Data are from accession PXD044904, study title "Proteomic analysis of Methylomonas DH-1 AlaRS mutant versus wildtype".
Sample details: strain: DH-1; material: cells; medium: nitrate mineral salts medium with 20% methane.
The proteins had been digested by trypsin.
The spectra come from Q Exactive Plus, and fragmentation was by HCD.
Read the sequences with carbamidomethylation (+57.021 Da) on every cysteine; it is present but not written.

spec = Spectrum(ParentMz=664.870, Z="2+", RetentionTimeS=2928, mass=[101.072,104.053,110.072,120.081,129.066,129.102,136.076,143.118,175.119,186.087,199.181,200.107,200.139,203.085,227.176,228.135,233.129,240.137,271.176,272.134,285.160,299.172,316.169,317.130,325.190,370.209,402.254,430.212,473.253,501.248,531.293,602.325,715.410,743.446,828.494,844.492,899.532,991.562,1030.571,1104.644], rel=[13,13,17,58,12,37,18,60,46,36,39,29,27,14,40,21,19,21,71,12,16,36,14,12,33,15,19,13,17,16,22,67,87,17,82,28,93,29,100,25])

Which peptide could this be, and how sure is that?
AGGIMAILAELNR 0.99

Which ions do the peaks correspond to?
101.072 = a2 | 104.053 = immonium M | 129.066 = b2 | 175.119 = y1 | 186.087 = b3 | 199.181 = int IL-28 | 200.139 = int LN-28 | 203.085 = int MA | 227.176 = int IL | 228.135 = int LN | 271.176 = a4 | 272.134 = y2-17 | 299.172 = b4 | 316.169 = int IMA | 430.212 = b5 | 473.253 = a6 | 501.248 = b6 | 531.293 = y4 | 602.325 = y5 | 715.410 = y6 | 828.494 = y7 | 899.532 = y8 | 1030.571 = y9